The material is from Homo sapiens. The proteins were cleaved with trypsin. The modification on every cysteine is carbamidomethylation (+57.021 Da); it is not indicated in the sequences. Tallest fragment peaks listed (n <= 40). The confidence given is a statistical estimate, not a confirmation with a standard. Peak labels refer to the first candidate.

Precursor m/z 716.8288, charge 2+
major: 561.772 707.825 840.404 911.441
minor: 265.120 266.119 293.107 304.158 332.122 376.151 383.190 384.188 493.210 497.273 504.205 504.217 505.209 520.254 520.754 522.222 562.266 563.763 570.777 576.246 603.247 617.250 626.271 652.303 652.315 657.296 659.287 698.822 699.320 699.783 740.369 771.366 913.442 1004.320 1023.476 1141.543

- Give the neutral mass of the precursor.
  With 1.00728 as the proton mass, (m/z − 1.00728) × 2 = 1431.643 Da.

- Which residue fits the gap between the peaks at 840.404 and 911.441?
  They sit 71.037 apart, and that matches alanine (A) (residue mass 71.037).

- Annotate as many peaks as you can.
  626.27 [y4] | 840.40 [y6 +TI] | 911.44 [y7 +A] | 520.25 [y8²⁺ +Q] | 570.78 [y9²⁺ +T] | 652.30 [y10²⁺ +Y] | 522.22 [b4] | 561.77 [y9-H2O²⁺] | 562.27 [y9-NH3²⁺] | 376.15 [b3-H2O] | 504.21 [b4-H2O] | 265.12 [a2] | 707.83 [parent-H2O²⁺] | 520.75 [y8²⁺+i]

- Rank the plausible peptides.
  EYTQATIY(ph)VHK, 99%

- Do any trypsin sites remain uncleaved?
  It has none.

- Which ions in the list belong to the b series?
  b4.

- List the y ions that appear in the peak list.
  y4, y6, y7, y8, y9 and y10.

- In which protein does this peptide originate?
  Ubiquitin carboxyl-terminal hydrolase 48 (USP48, Q86UV5), residues 858 to 868.